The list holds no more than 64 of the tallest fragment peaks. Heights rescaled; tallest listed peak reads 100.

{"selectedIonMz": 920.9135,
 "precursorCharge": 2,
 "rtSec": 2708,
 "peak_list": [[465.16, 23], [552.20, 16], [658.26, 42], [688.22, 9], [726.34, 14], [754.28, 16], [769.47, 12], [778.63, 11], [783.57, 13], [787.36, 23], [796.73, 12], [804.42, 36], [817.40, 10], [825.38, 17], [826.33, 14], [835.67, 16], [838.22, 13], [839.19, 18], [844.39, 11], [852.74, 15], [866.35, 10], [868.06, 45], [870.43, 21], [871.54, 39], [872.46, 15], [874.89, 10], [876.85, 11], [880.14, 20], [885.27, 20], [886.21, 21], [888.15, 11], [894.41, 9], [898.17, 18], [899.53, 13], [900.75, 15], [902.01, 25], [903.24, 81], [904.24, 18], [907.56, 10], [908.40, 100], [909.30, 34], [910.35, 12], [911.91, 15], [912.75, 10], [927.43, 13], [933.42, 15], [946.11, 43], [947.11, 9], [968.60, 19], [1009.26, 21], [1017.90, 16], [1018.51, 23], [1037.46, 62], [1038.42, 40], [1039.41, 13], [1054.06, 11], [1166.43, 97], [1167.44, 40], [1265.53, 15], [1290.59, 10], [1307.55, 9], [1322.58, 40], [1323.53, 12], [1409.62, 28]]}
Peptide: VANFSGVEEPQMSSAC[Carbamidomethyl]K
Probability correct: 0.99
Elemental formula: C76H121N21O28S2
Calculated monoisotopic mass: 1839.8131 Da
Matched intensity: 46%
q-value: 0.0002
Measured neutral mass: 1839.812 Da
What each peak is:
465.16,y4
552.20,y5
658.26,b7-17
787.36,b8-17
804.42,b8
871.54,y16(2+)
908.40,y8
909.30,y8 M+1
911.91,precursor-18(2+)
933.42,b9
1037.46,y9
1038.42,y9 M+1
1166.43,y10
1167.44,y10 M+1
1265.53,y11
1322.58,y12
1323.53,y12 M+1
1409.62,y13

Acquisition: Digestion protease: trypsin. Fragmentation: CID. MS2 resolution: low (0.5 m/z tolerance).